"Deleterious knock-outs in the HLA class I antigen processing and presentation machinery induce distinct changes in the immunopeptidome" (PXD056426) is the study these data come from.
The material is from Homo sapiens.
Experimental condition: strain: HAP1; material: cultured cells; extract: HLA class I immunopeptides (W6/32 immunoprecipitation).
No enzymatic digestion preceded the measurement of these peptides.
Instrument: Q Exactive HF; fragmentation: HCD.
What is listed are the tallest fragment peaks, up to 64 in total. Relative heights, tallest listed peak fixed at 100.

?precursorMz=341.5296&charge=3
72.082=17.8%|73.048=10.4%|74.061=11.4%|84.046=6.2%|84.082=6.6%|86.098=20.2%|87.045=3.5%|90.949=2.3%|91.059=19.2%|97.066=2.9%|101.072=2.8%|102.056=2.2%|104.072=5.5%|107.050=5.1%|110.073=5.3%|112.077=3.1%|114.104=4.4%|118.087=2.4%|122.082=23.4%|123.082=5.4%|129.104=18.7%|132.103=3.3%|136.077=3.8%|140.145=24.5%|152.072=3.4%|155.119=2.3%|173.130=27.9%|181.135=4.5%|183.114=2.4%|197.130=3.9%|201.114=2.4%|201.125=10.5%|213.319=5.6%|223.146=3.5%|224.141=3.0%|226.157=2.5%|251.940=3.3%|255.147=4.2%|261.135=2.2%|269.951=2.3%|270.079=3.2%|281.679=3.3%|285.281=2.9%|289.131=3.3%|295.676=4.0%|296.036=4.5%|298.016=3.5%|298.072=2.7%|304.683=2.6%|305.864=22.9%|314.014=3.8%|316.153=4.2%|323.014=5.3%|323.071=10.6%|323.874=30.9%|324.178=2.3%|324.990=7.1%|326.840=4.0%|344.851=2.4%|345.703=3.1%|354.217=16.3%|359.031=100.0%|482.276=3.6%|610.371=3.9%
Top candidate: TVDPKLNHV
How sure: 99%
PTMs: none; Calculated mass: 1021.5556 Da; Bonds covered: 6 of 8; From protein: Serine/arginine-rich splicing factor 11 (SRSF11, Q05519); Position in protein: 193-201; Species: Homo sapiens; Observed mass: 1021.567 Da; Residues whose order the peaks leave open: T1-V2, L6-N7
Annotation: 118.087 y1 | 255.147 y2 | 482.276 y4 | 610.371 y5 | 354.217 y6^2+ | 201.125 b2 | 316.153 b3 | 345.703 y6-17^2+ | 183.114 b2-18 | 74.061 a1 | 173.130 a2 | 72.082 V immonium | 84.082 K-17 immonium | 86.098 L/I immonium | 110.073 H immonium